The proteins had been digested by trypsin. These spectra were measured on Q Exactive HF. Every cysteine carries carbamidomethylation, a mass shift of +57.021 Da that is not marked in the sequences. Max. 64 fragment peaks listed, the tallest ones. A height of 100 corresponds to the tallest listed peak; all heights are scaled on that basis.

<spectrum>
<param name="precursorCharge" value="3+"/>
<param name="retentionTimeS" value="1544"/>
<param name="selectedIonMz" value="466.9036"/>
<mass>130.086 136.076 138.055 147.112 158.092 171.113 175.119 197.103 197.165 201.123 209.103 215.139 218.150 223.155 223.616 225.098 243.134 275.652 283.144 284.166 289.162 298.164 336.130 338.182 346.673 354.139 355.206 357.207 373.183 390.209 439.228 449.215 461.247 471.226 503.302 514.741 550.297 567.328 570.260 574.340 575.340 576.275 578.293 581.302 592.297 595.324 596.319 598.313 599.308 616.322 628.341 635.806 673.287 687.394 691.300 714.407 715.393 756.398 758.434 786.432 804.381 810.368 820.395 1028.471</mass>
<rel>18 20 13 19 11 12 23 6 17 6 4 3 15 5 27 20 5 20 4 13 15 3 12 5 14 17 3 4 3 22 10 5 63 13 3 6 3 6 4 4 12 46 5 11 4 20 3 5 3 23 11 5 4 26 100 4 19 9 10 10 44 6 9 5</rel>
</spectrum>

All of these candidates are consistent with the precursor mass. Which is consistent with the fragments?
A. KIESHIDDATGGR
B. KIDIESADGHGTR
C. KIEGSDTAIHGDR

Candidate A. Ion types: b and y; matched: 13 for A, 3 for B and 4 for C.

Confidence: 99%
Annotated peaks: 691.300 y7 | 461.247 y5 | 576.275 y6 | 804.381 y8 | 175.119 y1 | 390.209 y4 | 595.324 b5 | 225.098 SH internal | 354.139 ESH internal | 289.162 y3 | 471.226 y9^2+ | 336.130 ESH-H2O internal | 158.092 y1-NH3 | 197.103 SH-CO internal | 514.741 y10^2+ | 567.328 a5 | 338.182 SHI internal | 578.293 b5-NH3 | 1028.471 y10 | 243.134 IE internal | 635.806 y12^2+ | 570.260 y11-H2O^2+ | 673.287 y7-H2O | 298.164 b5^2+ | 215.139 IE-CO internal | 373.183 y4-NH3